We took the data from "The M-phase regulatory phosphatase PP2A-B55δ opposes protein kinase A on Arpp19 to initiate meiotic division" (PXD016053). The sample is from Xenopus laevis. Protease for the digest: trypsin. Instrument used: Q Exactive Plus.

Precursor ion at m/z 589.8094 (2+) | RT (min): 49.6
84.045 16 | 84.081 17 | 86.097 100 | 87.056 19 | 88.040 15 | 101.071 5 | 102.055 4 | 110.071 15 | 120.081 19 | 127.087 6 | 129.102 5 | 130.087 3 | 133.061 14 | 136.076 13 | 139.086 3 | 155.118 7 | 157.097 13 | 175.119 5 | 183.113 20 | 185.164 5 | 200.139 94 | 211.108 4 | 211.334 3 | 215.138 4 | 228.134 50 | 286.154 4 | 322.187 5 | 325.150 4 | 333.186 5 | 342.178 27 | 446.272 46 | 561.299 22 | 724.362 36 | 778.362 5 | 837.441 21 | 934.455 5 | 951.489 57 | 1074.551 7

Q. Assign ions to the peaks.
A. 86.097 imm. L/I, 87.056 a1, 88.040 imm. D, 136.076 imm. Y, 175.119 y1, 200.139 a2, 211.108 b2-NH3, 228.134 b2, 325.150 b3-NH3, 333.186 y3, 342.178 b3, 446.272 y4, 561.299 y5, 724.362 y6, 837.441 y7, 934.455 y8-NH3, 951.489 y8

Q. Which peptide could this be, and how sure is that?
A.
1. NLNIYDIGTR: 0.99

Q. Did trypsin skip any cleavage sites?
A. Zero missed sites.

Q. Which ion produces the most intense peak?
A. It is imm. L/I at m/z 86.097: the immonium ion of leucine or isoleucine.

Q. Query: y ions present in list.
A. y1, y3, y4, y5, y6, y7 and y8.

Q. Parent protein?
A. Collagen alpha-1(XII) chain (col12a1.L, A0A8J1KP05), residues 1481 to 1490 (not unique: other genes encoding it, 2).